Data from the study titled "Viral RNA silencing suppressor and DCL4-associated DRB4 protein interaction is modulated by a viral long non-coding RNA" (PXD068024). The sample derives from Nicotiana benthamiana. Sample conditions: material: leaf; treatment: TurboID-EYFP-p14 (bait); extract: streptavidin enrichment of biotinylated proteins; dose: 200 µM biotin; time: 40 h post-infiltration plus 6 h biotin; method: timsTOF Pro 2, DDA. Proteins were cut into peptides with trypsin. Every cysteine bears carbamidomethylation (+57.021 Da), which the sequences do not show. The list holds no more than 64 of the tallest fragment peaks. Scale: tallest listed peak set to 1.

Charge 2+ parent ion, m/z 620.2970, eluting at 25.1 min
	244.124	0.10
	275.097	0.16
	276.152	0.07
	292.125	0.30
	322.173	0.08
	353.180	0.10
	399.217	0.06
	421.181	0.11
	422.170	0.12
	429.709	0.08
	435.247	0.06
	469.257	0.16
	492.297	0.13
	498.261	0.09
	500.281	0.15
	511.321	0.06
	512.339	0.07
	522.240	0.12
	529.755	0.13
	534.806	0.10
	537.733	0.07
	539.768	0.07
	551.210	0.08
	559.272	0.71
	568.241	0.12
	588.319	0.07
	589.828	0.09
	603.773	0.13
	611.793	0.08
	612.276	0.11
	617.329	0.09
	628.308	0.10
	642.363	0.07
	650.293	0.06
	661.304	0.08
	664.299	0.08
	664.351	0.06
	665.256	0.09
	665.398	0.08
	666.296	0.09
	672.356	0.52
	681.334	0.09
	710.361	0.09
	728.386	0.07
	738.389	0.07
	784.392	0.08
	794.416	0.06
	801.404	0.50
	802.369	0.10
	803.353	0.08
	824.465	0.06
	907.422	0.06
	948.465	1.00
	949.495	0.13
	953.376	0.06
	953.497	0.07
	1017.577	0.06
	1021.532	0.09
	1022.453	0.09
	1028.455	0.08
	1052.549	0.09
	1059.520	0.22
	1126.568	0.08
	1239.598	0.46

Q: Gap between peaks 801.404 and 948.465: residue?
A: The gap equals 147.061 and corresponds to phenylalanine (F), which has a residue mass of 147.068.

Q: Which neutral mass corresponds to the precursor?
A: 1238.579 Da, the result of (m/z minus 1.00728) times 2.

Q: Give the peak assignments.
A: {"b2": 292.125, "b3-H2O": 421.181, "b3-NH3": 422.170, "y9-H2O++": 529.755, "b4-NH3": 551.210, "y5": 559.272, "b4": 568.241, "p-NH3++": 611.793, "b5-NH3": 664.299, "y6": 672.356, "b5": 681.334, "y7": 801.404, "b7": 907.422, "y8": 948.465, "b8": 1022.453, "y9-NH3": 1059.520, "p": 1239.598}

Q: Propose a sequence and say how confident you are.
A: YQFELPEDAK (very strong, 99%)